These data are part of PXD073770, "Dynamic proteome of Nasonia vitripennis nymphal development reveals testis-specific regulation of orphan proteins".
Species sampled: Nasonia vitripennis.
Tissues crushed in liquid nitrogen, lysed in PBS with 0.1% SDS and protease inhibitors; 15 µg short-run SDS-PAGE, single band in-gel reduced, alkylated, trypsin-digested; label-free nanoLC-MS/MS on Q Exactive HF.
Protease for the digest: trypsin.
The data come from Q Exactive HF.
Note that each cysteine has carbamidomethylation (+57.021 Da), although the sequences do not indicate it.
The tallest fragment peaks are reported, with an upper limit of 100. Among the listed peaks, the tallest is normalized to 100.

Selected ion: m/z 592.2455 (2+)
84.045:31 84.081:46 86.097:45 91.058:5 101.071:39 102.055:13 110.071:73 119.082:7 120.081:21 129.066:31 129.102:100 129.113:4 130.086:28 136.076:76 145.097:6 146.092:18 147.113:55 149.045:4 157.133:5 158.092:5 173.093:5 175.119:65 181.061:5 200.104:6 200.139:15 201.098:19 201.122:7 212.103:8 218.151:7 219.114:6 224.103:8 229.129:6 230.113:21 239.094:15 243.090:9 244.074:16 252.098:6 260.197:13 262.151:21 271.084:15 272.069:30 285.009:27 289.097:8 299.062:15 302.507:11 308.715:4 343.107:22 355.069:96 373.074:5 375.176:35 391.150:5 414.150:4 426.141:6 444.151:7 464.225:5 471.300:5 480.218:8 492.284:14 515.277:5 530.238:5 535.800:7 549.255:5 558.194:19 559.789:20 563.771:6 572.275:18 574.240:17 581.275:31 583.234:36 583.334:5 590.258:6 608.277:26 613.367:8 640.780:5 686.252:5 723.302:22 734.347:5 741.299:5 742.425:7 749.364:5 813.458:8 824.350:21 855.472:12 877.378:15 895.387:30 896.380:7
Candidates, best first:
#1 QCATDQSW[+31.9898]R (90%)
Mods: dioxidation on W8 | Formula: C46H70N16O19S | Share of listed intensity explained: 28% | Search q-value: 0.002 | Protein match: Protein phosphatase PP2A regulatory subunit A (100117468, A0A7M7T7M8) | Residues: 252-260 | Neutral mass: 1182.476 Da
Peaks accounted for:
84.045 → Q-NH3 immonium
101.071 → a1
129.113 → R immonium
158.092 → y1-NH3
175.119 → y1
271.084 → b2-H2O
272.069 → b2-NH3
289.097 → b2
343.107 → b3-NH3
375.176 → y2-H2O
444.151 → b4-NH3
480.218 → y3
558.194 → b5-H2O
583.234 → precursor-H2O(2+)
608.277 → y4
686.252 → b6-H2O
723.302 → y5
824.350 → y6
877.378 → y7-H2O
895.387 → y7